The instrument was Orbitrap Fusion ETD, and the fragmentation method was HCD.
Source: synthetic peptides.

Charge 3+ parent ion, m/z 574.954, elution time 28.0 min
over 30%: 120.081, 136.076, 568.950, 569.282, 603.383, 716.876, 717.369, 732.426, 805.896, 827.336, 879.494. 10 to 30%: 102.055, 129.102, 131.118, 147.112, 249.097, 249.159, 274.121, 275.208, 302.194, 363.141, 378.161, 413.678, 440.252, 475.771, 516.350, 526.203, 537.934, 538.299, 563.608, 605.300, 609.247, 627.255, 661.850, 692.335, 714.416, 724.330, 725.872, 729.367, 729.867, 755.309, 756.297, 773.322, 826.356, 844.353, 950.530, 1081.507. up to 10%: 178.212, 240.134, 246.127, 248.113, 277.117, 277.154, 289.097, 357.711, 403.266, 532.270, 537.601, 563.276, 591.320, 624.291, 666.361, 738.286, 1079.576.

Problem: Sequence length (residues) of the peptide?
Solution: 14 residues in total.

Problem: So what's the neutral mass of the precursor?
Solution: 1721.840 Da [(m/z − 1.00728) × 3].

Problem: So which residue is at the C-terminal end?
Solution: Lysine (K).

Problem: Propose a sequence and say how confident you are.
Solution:
* QHNYTEAFESLQKK 0.99

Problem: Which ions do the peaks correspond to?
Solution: [(147.112, "y1"), (275.208, "y2"), (403.266, "y3"), (516.350, "y4"), (603.383, "y5"), (302.194, "y5++"), (732.426, "y6"), (879.494, "y7"), (440.252, "y7++"), (950.530, "y8"), (475.771, "y8++"), (1079.576, "y9"), (729.367, "y12++"), (532.270, "y13+++"), (773.322, "b6"), (844.353, "b7"), (129.102, "y1-H2O"), (714.416, "y6-H2O"), (357.711, "y6-H2O++"), (248.113, "b2-H2O"), (249.097, "b2-NH3"), (363.141, "b3-NH3"), (526.203, "b4-NH3"), (627.255, "b5-NH3"), (755.309, "b6-H2O"), (756.297, "b6-NH3"), (378.161, "b6-H2O++"), (826.356, "b7-H2O"), (827.336, "b7-NH3"), (413.678, "b7-H2O++"), (568.950, "prec-H2O+++"), (569.282, "prec-NH3+++"), (277.117, "internal FE"), (102.055, "imm E"), (120.081, "imm F"), (136.076, "imm Y"), (729.867, "y12++ 13C")]